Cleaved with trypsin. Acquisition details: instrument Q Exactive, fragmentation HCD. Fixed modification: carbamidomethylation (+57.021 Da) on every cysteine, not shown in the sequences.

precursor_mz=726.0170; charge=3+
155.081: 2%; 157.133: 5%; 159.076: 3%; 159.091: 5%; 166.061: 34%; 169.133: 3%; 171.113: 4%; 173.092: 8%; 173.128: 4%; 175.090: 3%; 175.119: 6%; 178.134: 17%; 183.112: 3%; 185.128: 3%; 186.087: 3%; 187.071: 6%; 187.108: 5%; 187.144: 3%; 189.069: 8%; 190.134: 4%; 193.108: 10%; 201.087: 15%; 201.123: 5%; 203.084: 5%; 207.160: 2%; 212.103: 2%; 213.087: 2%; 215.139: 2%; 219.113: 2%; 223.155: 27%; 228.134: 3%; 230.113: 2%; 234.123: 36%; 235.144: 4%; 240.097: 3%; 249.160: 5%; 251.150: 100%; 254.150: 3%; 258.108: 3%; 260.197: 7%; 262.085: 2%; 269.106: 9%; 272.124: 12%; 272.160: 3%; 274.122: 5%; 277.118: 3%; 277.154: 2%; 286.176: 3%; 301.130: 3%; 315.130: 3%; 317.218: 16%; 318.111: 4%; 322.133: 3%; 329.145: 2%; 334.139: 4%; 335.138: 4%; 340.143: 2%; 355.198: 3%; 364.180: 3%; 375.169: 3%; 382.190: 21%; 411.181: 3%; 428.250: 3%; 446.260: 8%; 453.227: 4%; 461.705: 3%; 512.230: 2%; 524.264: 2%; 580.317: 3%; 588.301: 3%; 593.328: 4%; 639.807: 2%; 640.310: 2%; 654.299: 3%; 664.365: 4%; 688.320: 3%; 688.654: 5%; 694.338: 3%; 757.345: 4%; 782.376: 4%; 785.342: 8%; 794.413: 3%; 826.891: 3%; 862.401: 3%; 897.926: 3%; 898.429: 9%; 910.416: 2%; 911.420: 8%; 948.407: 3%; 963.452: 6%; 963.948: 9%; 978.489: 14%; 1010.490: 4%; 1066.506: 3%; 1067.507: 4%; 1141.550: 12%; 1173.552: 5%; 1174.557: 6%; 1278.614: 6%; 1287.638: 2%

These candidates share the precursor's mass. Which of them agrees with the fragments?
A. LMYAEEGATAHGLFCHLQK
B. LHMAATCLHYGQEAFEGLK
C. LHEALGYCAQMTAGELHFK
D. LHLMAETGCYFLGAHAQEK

Option B.

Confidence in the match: secure
Assigned peaks: y2 (260.197); y3 (317.218); y4 (446.260); y5 (593.328); y6 (664.365); y9 (978.489); y10 (1141.550); y11 (1278.614); y11²⁺ (639.807); y14²⁺ (826.891); y15²⁺ (862.401); y16²⁺ (897.926); y17²⁺ (963.452); y18³⁺ (688.320); b2 (251.150); b3 (382.190); b4 (453.227); b5 (524.264); b7 (785.342); b8 (898.429); y4-H2O (428.250); b3-H2O (364.180); a2 (223.155); a7 (757.345); internal-AT-H2O (155.081); internal-EG-CO (159.076); internal-GL (171.113); internal-AT (173.092); internal-MA-CO (175.090); internal-GQ (186.087); internal-EG (187.071); internal-EA (201.087); internal-MA (203.084); internal-AF (219.113); internal-QE-CO (230.113); internal-QE-H2O (240.097); internal-QE (258.108); internal-TC (262.085); internal-HM (269.106); internal-CL (274.122); internal-FE (277.118); internal-HY (301.130); internal-GQE (315.130); internal-QEA (329.145); internal-FEG (334.139); internal-HMA (340.143); internal-TCL (375.169); internal-CLH (411.181); internal-TCLH (512.230); y11²⁺ 13C (640.310); y18³⁺ 13C (688.654); y17²⁺ 13C (963.948)